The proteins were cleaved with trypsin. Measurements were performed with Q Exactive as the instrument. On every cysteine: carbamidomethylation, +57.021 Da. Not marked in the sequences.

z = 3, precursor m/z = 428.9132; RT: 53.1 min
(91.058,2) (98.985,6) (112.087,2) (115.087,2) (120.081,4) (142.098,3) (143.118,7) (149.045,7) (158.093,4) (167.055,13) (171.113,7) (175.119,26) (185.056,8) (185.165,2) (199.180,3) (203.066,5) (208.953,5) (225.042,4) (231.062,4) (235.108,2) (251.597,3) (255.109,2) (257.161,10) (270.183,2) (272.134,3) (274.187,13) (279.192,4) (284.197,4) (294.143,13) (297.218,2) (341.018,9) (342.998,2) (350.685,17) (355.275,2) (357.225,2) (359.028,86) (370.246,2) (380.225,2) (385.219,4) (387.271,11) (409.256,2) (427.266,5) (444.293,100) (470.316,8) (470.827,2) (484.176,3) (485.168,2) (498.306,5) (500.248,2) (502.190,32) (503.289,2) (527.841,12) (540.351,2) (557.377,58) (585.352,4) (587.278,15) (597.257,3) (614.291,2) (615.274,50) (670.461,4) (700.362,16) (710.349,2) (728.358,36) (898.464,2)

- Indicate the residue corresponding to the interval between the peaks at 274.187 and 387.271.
  The distance between the peaks is 113.084, which fits the residue mass of leucine or isoleucine (L/I), 113.084.

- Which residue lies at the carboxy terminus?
  It is arginine (R).

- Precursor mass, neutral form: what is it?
  1283.718 Da. Working: subtract the proton mass 1.00728 from the m/z, then multiply by 3.

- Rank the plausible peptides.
  DDDRLILGLVR, almost certain

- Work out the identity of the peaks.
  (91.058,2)[unknown] (98.985,6)[unknown] (112.087,2)[imm. R-NH3] (115.087,2)[unknown] (120.081,4)[unknown] (142.098,3)[unknown] (143.118,7)[internal LG-CO] (149.045,7)[unknown] (158.093,4)[y1-NH3] (167.055,13)[unknown] (171.113,7)[internal LG] (175.119,26)[y1] (185.056,8)[unknown] (185.165,2)[unknown] (199.180,3)[unknown] (203.066,5)[a2] (208.953,5)[unknown] (225.042,4)[unknown] (231.062,4)[b2] (235.108,2)[unknown] (251.597,3)[b4++] (255.109,2)[unknown] (257.161,10)[y2-NH3] (270.183,2)[internal GLV] (272.134,3)[internal DR] (274.187,13)[y2] (279.192,4)[y5++] (284.197,4)[internal ILG] (294.143,13)[unknown] (297.218,2)[unknown] (341.018,9)[unknown] (342.998,2)[unknown] (350.685,17)[unknown] (355.275,2)[unknown] (357.225,2)[unknown] (359.028,86)[unknown] (370.246,2)[y3-NH3] (380.225,2)[unknown] (385.219,4)[internal DRL] (387.271,11)[y3] (409.256,2)[unknown] (427.266,5)[y4-NH3] (444.293,100)[y4] (470.316,8)[unknown] (470.827,2)[unknown] (484.176,3)[b4-H2O] (485.168,2)[unknown] (498.306,5)[internal DRLI] (500.248,2)[internal DDRL] (502.190,32)[b4] (503.289,2)[unknown] (527.841,12)[y9++] (540.351,2)[y5-NH3] (557.377,58)[y5] (585.352,4)[y10++] (587.278,15)[a5] (597.257,3)[b5-H2O] (614.291,2)[unknown] (615.274,50)[b5] (670.461,4)[y6] (700.362,16)[a6] (710.349,2)[b6-H2O] (728.358,36)[b6] (898.464,2)[b8]